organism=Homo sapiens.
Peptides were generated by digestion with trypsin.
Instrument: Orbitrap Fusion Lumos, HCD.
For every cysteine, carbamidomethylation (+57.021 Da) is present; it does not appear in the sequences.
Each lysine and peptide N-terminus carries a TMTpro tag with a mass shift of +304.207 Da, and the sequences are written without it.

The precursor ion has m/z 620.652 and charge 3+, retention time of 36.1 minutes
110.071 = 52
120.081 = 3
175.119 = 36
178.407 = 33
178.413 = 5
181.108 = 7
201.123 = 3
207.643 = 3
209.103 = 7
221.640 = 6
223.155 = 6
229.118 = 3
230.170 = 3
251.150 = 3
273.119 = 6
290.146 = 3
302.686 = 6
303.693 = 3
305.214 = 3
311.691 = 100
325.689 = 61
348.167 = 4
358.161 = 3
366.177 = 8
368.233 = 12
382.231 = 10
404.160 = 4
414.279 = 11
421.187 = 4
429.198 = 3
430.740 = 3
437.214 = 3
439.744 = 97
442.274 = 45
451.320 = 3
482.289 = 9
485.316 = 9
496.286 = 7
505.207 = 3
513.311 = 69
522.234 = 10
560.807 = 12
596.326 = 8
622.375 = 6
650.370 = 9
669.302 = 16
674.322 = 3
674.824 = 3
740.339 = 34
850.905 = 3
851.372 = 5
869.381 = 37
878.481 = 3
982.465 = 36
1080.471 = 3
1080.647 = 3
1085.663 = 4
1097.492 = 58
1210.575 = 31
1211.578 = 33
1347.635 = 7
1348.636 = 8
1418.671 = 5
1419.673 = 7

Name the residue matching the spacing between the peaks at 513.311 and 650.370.
They sit 137.059 apart, and that matches histidine (H) (residue mass 137.059).

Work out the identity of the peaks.
439.744 is b5++; 513.311 is b2; 325.689 is b3++; 1097.492 is y9; 110.071 is H immonium; 442.274 is b1; 869.381 is y7; 982.465 is y8; 175.119 is y1; 740.339 is y6; 1211.578 is y10 isotope; 1210.575 is y10; 669.302 is y5; 560.807 is b7++; 414.279 is a1; 522.234 is y4; 382.231 is b4++; 650.370 is b3; 485.316 is a2; 596.326 is b8++; 1348.636 is y11 isotope; 366.177 is internal HLD; 181.108 is internal AH-CO; 1347.635 is y11; 496.286 is b6++; 1419.673 is y12 isotope; 209.103 is internal AH; 221.640 is b1++; 223.155 is internal HL-CO; 273.119 is y2-NH3; 622.375 is a3; 1418.671 is y12; 851.372 is y7-H2O; 421.187 is y3; 404.160 is y3-NH3; 251.150 is internal HL; 430.740 is b5-H2O++; 1080.471 is y9-NH3; 120.081 is F immonium; 505.207 is y4-NH3; 878.481 is b5; 437.214 is internal AHLD; 358.161 is internal DIE; 201.123 is internal LD-CO; 305.214 is intact tag; 674.824 is y11++ isotope; 429.198 is internal DIEA; 290.146 is y2; 674.322 is y11++; 229.118 is internal LD

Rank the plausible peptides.
HAHLDIEAFTMDR (very high, 99%)

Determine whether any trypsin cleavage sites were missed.
None present.

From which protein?
Argininosuccinate synthase (ASS1, P00966), residues 292 to 304.

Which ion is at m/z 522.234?
The signal at m/z 522.234 is annotated y4: the last 4 residues (TMDR), charge 1+.